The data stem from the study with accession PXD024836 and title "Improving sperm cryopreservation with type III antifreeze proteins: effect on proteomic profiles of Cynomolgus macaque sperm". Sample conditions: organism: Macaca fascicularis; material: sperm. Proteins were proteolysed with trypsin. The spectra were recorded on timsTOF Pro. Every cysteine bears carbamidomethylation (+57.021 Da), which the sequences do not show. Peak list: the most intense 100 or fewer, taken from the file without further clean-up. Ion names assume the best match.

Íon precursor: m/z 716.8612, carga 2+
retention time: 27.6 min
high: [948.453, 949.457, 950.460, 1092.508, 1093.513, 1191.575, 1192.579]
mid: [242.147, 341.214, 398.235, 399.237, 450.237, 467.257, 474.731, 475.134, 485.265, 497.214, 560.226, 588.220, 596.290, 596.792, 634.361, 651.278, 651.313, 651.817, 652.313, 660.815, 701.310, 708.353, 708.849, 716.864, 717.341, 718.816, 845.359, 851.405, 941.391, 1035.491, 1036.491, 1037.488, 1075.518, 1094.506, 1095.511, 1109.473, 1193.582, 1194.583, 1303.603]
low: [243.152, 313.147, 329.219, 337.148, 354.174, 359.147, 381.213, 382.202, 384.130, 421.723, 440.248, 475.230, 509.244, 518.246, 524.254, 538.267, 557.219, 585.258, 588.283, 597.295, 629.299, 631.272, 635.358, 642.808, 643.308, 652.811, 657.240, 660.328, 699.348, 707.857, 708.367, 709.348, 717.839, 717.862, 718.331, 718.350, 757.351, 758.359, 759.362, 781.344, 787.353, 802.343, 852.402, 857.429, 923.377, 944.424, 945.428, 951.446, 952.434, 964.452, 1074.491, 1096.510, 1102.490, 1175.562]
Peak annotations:
* 242.147 = b2
* 243.152 = b2+i
* 341.214 = b3
* 381.213 = b4-NH3
* 398.235 = b4
* 467.257 = b5-H2O
* 474.731 = y8²⁺
* 475.134 = internal PGCC
* 475.230 = y8²⁺+i
* 485.265 = b5
* 509.244 = y9-H2O²⁺
* 518.246 = y9²⁺
* 588.220 = internal PGCCI
* 596.290 = y11²⁺
* 596.792 = y11²⁺+i
* 597.295 = y11²⁺+2i
* 634.361 = y5
* 635.358 = y5+i
* 651.313 = y12-H2O²⁺
* 651.817 = y12-H2O²⁺+i
* 652.313 = y12-H2O²⁺+2i
* 652.811 = y12-H2O²⁺+3i
* 707.857 = precursor-H2O²⁺
* 708.353 = precursor-NH3²⁺
* 708.849 = precursor-NH3²⁺+i
* 709.348 = precursor-NH3²⁺+2i
* 716.864 = precursor²⁺
* 851.405 = y7
* 852.402 = y7+i
* 941.391 = b9-H2O
* 948.453 = y8
* 949.457 = y8+i
* 950.460 = y8+2i
* 1035.491 = y9
* 1036.491 = y9+i
* 1037.488 = y9+2i
* 1074.491 = y10-H2O
* 1092.508 = y10
* 1093.513 = y10+i
* 1191.575 = y11
* 1192.579 = y11+i
* 1193.582 = y11+2i
* 1194.583 = y11+3i
Top hit: IQVGSPGCCIITK
P(correct): 99%
Calculated mass: 1431.7214 Da
Precursor mass error: -9.5 ppm
Intensity explained: 72%
Bond coverage: 6 of 12
Order not fixed by the main ion series: I1-Q2, G7-C8, C9-K13